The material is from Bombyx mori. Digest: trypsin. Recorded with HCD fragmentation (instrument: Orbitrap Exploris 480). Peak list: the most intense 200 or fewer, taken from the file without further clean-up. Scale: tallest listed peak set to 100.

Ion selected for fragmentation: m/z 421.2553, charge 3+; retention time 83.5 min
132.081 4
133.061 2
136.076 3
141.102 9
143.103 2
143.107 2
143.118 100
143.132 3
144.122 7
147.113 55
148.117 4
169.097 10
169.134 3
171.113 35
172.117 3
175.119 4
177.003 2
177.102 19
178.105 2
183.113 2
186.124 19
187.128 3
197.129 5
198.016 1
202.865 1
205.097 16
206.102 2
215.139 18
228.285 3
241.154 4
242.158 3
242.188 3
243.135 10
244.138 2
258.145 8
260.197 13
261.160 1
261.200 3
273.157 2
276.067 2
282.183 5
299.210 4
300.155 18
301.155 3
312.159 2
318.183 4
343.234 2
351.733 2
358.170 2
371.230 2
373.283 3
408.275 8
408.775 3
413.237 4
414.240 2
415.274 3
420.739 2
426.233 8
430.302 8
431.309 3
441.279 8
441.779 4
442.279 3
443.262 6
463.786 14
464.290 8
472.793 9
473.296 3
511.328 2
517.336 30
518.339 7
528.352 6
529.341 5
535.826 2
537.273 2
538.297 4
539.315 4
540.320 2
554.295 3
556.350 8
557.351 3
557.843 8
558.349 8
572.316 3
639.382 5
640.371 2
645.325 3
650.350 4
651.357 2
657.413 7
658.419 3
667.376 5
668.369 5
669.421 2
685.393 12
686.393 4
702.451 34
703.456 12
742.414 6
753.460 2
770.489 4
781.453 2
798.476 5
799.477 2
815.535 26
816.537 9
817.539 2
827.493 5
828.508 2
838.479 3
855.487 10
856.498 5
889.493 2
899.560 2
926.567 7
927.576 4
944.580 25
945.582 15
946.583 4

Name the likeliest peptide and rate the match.
FGIEIK[Carbamidomethyl]SGLIK
How sure: good, 90%
Other candidates: none

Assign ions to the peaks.
y1+ (147.113), y1+ isotope (148.117), a2+ (177.102), a2+ isotope (178.105), b2+ (205.097), b2+ isotope (206.102), y2-H2O+ (242.188), internal SGL (258.145), y2+ (260.197), y2+ isotope (261.200), internal GIE (300.155), internal GIE isotope (301.155), b3+ (318.183), y6++ (351.733), internal SGLI (371.230), y3+ (373.283), y7++ (408.275), y7++ isotope (408.775), internal GIEI (413.237), internal GIEI isotope (414.240), y4+ (430.302), y4+ isotope (431.309), internal IK[Carbamidomethyl]SG (443.262), y8-H2O++ (463.786), y8-H2O++ isotope (464.290), y8++ (472.793), y8++ isotope (473.296), y5+ (517.336), y5+ isotope (518.339), y9++ (529.341), y10++ (557.843), y10++ isotope (558.349), y6+ (702.451), y6+ isotope (703.456), y7+ (815.535), y7+ isotope (816.537), y7+ 2nd isotope (817.539), b8+ (889.493), y8-H2O+ (926.567), y8-H2O+ isotope (927.576), y8+ (944.580), y8+ isotope (945.582), y8+ 2nd isotope (946.583)

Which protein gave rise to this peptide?
Vitellogenin (VG, Q27309), residues 1020 to 1030; it is shared, with other genes numbering 1.

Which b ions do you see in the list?
b2, b3 and b8.